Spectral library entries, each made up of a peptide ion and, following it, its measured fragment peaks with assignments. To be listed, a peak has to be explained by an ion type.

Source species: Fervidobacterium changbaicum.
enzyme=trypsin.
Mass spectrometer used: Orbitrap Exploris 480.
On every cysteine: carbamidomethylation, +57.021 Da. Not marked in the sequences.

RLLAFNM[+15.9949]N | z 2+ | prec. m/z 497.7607
120.081/999 "imm F"
133.060/455 "y1"
216.099/145 "y2-CH4SO"
262.085/161 "y2-H2O"
280.096/143 "y2"
454.314/340 "b4"
601.384/278 "b5"
715.421/510 "b6"
Posterior probability: 99%

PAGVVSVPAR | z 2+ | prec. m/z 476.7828
141.102/773 "a2"
158.093/63 "y1-NH3"
169.097/557 "b2"
175.119/280 "y1"
226.119/708 "b3"
228.134/61 "int AGV"
297.192/449 "a4"
325.187/333 "b4"
326.184/302 "y3-NH3"
343.208/186 "y3"
442.276/83 "y4"
529.310/566 "y5"
628.377/903 "y6"
727.448/177 "y7"
784.468/999 "y8"
855.505/854 "y9"
Posterior probability: 99%

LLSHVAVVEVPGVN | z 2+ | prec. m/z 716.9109
133.061/225 "y1"
214.118/999 "y2-H2O"
232.130/119 "y2"
254.150/475 "int VPG"
369.177/281 "y4-NH3"
386.203/909 "y4"
451.266/85 "b4"
550.333/175 "b5"
621.372/268 "b6"
819.509/162 "b8"
948.552/509 "b9"
1047.620/247 "b10"
Posterior probability: 99%

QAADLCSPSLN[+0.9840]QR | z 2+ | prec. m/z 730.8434
133.043/67 "imm C(cam)"
172.108/180 "a2"
175.119/135 "y1"
182.093/105 "b2-H2O"
183.077/47 "b2-NH3"
187.071/71 "int AD"
200.102/161 "b2"
254.114/70 "b3-NH3"
271.141/93 "b3"
303.177/999 "y2"
368.155/179 "b4-H2O"
369.141/331 "b4-NH3"
386.168/68 "b4"
418.205/105 "y3"
482.227/111 "b5-NH3"
618.318/49 "y5"
715.373/419 "y6"
721.837/267 "parent-H2O^2"
802.404/352 "y7"
962.436/392 "y8"
1075.518/185 "y9"
1140.495/77 "b11-H2O"
1190.553/159 "y10"
1261.574/197 "y11"
1332.621/45 "y12"
Posterior probability: 98%

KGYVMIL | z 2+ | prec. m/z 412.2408
132.102/999 "y1"
136.076/167 "imm Y"
186.125/58 "b2"
221.093/47 "int GY"
245.186/137 "y2"
320.161/163 "int GYV"
349.186/91 "b3"
420.260/84 "a4"
448.256/343 "b4"
451.204/75 "int GYVM"
551.302/243 "a5"
579.296/687 "b5"
664.387/96 "a6"
692.379/124 "b6"
Posterior probability: 95%

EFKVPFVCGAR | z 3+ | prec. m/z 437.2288
120.081/736 "imm F"
129.066/73 "int GA"
133.043/255 "imm C(cam)"
158.092/79 "y1-NH3"
175.118/235 "y1"
217.133/59 "int PF-CO"
232.108/118 "y4^2"
245.129/64 "int PF"
249.123/56 "a2"
286.152/58 "y3-NH3"
289.098/51 "int CGA"
303.177/386 "y3"
387.204/65 "b3-H2O"
446.181/125 "y4-NH3"
463.208/999 "y4"
486.270/356 "b4-H2O"
504.283/84 "b4"
562.276/388 "y5"
583.321/145 "b5-H2O"
709.343/74 "y6"
730.390/293 "b6-H2O"
748.400/58 "b6"
806.403/90 "y7"
Posterior probability: 99%